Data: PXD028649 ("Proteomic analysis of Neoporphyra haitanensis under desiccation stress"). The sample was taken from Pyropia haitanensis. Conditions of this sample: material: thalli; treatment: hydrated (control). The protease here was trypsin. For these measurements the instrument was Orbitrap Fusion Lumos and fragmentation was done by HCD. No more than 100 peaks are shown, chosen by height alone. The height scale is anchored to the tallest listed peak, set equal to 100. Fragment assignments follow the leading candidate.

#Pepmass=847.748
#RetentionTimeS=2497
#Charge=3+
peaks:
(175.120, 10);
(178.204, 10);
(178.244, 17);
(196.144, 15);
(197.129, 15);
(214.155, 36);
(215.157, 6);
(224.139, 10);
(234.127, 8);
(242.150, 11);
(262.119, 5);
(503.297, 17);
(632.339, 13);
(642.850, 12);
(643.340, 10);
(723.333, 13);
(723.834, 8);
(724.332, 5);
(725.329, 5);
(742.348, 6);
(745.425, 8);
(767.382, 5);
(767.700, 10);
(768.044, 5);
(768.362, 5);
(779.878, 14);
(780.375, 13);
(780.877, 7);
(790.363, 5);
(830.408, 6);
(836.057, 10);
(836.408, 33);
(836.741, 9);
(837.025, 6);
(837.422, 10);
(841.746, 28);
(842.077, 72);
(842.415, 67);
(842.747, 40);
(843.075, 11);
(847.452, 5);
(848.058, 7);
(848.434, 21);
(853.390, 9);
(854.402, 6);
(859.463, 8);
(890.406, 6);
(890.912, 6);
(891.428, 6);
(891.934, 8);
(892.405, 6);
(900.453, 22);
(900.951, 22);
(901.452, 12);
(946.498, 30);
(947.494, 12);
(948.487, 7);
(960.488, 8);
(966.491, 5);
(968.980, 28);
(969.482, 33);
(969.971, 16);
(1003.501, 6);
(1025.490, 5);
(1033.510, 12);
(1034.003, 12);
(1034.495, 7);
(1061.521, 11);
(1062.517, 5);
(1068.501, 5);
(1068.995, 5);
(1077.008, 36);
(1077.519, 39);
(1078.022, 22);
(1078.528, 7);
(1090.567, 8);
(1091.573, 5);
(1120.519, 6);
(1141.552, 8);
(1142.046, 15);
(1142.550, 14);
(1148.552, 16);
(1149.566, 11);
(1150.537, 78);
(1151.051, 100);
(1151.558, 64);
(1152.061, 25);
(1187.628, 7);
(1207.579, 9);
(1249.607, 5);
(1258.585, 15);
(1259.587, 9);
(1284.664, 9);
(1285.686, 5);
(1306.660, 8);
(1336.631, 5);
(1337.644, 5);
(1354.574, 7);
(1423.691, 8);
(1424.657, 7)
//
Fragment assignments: no ion series assigned
Rank 1: no reliable match
Precursor neutral mass: 2540.222 Da